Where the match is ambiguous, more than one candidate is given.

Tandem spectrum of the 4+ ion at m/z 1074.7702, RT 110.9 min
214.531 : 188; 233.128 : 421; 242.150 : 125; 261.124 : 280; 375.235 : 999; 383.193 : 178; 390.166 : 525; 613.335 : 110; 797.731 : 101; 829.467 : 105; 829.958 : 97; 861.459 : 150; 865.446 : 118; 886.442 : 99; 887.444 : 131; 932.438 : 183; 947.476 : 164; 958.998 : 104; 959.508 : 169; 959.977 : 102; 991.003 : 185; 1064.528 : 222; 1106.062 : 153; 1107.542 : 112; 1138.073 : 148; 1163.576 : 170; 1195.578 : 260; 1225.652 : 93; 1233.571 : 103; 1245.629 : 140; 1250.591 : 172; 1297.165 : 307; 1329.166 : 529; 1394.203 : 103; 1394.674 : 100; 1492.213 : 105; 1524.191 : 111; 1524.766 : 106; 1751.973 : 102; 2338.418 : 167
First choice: LQSGQFGDVGFNPYEPAVDFFSGDVM[+15.9949]IHPVTNRPADK[+72.0211]R (low)
Matched peaks: y2 at 375.235; y10 at 1225.652; y10++ at 613.335; y14++ at 861.459; y16++ at 947.476; y17++ at 991.003; y18++ at 1064.528; y19++ at 1138.073; y20++ at 1195.578; y23++ at 1329.166; y23+++ at 886.442; b2 at 242.150; b9 at 932.438; b12 at 1250.591; y17-CH4SO++ at 958.998; y19-CH4SO++ at 1106.062; y20-CH4SO++ at 1163.576; y23-CH4SO++ at 1297.165; b12-NH3 at 1233.571; PY-CO internal at 233.128; PY internal at 261.124; PAVD internal at 383.193; PYE internal at 390.166; y17-CH4SO++ M+1 at 959.508

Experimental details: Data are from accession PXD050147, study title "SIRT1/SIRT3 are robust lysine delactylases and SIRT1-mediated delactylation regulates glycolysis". Sample organism: Homo sapiens. Proteins were cut into peptides with trypsin. Fragmentation by HCD; spectra measured on Q Exactive HF.